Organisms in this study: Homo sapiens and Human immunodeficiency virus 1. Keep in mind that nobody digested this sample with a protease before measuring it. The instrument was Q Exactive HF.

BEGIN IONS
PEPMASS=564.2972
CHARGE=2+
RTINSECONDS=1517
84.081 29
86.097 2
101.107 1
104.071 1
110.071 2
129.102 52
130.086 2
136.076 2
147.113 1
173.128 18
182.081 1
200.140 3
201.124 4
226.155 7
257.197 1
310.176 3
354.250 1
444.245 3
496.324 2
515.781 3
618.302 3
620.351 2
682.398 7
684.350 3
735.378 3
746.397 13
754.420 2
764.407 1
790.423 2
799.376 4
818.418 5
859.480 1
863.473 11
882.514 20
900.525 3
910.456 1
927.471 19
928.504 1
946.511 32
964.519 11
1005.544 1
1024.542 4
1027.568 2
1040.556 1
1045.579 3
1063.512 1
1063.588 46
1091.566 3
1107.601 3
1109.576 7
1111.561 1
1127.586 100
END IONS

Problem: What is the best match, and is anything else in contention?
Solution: {"SIKDRM(+15.99)AKY": "99%"}

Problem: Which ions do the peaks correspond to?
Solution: {"y1": 182.081, "y2": 310.176, "y5": 684.350, "y6": 799.376, "y7": 927.471, "y8": 1040.556, "b2": 201.124, "b4": 444.245, "b7": 818.418, "b8": 946.511, "y5-CH4SO": 620.351, "y6-CH4SO": 735.378, "y7-CH4SO": 863.473, "b7-CH4SO": 754.420, "b8-CH4SO": 882.514, "b8-H2O": 928.504, "a2": 173.128, "a7": 790.423, "parent": 1127.586, "imm(K-NH3)": 84.081, "imm(L/I)": 86.097, "imm(K)": 101.107, "imm(Y)": 136.076}